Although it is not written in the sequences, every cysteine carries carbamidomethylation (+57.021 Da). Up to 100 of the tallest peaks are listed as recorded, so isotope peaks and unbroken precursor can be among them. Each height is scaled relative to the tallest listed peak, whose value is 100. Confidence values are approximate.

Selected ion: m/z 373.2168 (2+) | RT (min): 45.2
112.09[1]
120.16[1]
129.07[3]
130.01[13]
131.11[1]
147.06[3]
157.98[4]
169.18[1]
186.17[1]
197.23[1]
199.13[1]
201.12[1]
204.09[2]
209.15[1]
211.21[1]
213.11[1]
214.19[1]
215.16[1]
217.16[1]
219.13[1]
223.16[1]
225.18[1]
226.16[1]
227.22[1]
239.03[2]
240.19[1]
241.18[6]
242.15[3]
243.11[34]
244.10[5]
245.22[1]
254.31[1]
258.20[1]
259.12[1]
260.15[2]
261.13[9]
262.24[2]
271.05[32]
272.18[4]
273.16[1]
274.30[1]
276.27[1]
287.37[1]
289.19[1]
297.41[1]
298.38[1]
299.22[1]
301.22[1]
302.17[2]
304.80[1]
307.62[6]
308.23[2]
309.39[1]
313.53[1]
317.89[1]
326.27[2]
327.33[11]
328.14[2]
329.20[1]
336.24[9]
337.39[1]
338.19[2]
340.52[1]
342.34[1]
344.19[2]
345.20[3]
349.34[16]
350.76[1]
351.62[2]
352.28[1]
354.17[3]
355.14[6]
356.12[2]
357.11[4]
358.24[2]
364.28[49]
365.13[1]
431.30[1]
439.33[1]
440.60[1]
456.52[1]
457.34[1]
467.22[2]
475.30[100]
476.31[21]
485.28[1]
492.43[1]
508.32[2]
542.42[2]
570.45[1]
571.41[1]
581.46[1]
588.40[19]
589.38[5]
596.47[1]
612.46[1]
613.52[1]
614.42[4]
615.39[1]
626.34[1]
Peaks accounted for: y(1)-18 (129.07), a(1) or y(1)-17 (130.01), y(1) (147.06), b(1) (157.98), a(2) (243.11), y(3) (261.13), b(2) (271.05), b(3)-18 (354.17), b(3)-17 (355.14), y(4)-17 (357.11), parent-18^2 (364.28), b(4)-18 (467.22), y(5) (475.30), y(5) isotope (476.31), y(6) (588.40), y(6) isotope (589.38)
Candidates: {"[Delta:H(2)C(2)]-MLTIGGK": "good"}
Modified residues: an acetaldehyde adduct on the N-terminus
Calculated mass: 744.4204 Da
Precursor mass error: -1.8 ppm
Backbone bonds with an ion: 4 of 6
Neutral mass: 744.419 Da

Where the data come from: The sample was prepared from Bacillus subtilis subsp. subtilis str. 168. It compares small protein enrichment on small-pore solid phase material, alternative proteases to trypsin (Lys-C, Arg-C, chymotrypsin) and a proteogenomic search database, and applies the protocol to cells grown under 14 conditions. Sample details: strain: 168 trp+; material: cells (intracellular proteins); extract: Lys-C digest; method: LTQ Orbitrap Elite, CID. Enzymatic digestion was performed using trypsin. Fragmentation used: CID. Fragments were measured at unit resolution, so match them within 0.5 m/z.